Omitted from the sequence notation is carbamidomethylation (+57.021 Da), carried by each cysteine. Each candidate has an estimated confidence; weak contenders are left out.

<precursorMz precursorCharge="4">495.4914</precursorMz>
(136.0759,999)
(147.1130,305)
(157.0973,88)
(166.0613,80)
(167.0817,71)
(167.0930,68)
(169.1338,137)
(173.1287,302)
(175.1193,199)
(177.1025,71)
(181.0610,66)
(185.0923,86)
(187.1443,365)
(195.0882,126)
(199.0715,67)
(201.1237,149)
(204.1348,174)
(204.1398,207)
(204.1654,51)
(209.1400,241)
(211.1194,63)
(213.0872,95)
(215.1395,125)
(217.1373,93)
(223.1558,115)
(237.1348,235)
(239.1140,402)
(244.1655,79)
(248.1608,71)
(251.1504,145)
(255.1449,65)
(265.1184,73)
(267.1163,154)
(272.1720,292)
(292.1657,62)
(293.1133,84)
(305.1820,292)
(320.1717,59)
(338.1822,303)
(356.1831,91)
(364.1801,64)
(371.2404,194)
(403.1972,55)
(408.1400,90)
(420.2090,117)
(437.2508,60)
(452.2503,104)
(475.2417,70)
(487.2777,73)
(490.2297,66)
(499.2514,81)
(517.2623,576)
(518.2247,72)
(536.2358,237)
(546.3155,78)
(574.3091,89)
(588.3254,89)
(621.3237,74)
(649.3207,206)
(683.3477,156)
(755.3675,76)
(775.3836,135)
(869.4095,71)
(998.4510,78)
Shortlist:
* VTHVHLMYENTHPDGTK [0.99]
Mods: none; Precursor error: -0.1 ppm; Intensity explained: 40%; Bonds covered: 12 of 16; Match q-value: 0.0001; Precursor neutral mass: 1977.936 Da
Labelled peaks: 136.08 -> Imm-Y, 147.11 -> y(1), 173.13 -> a(2), 201.12 -> b(2), 248.16 -> y(2), 305.18 -> y(3), 320.17 -> b(3)-H2O, 338.18 -> b(3), 420.21 -> y(4), 437.25 -> b(4), 475.24 -> int(THVH), 487.28 -> int(HVHL), 499.25 -> y(5)-H2O, 517.26 -> y(5), 546.32 -> a(5), 574.31 -> b(5), 755.37 -> y(7), 869.41 -> y(8), 998.45 -> y(9)

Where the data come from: Digested with trypsin. The instrument used was Q Exactive.